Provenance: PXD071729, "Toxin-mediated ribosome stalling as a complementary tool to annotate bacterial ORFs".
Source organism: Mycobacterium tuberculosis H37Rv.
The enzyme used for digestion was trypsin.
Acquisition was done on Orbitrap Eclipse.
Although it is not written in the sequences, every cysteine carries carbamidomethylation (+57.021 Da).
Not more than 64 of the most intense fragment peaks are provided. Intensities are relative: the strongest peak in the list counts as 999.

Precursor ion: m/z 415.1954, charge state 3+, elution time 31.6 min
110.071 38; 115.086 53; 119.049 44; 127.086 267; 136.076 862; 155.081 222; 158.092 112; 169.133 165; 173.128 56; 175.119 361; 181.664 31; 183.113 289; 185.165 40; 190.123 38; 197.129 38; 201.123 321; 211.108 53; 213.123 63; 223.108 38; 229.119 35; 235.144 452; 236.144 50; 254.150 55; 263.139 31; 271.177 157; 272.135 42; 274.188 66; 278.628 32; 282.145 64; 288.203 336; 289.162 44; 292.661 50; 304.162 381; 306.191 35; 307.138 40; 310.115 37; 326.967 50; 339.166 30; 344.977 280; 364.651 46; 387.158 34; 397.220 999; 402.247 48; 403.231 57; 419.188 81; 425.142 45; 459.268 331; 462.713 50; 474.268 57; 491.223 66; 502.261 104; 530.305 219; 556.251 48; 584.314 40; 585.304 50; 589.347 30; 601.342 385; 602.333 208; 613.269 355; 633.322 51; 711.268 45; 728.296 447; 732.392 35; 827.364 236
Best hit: YVGPVDGHDER
How sure: 0.99
Next best: none in contention
Mods: none; Monoisotopic mass: 1242.5629 Da; Mass error: +1.2 ppm; Share of listed intensity explained: 41%; Organism: Mycobacterium tuberculosis; Measured neutral mass: 1242.564 Da; Order taken from the database: Y1-V2
Fragment ions: 110.071 (H immonium), 136.076 (Y immonium), 158.092 (y1-17), 175.119 (y1), 235.144 (a2), 254.150 (VGP internal), 263.139 (b2), 278.628 (y4^2), 304.162 (y2), 307.138 (y5^2), 310.115 (DGH internal), 364.651 (y6^2), 419.188 (y3), 425.142 (DGHD internal), 462.713 (y8^2), 491.223 (y9^2), 556.251 (y4), 613.269 (y5), 711.268 (y6-17), 728.296 (y6), 827.364 (y7)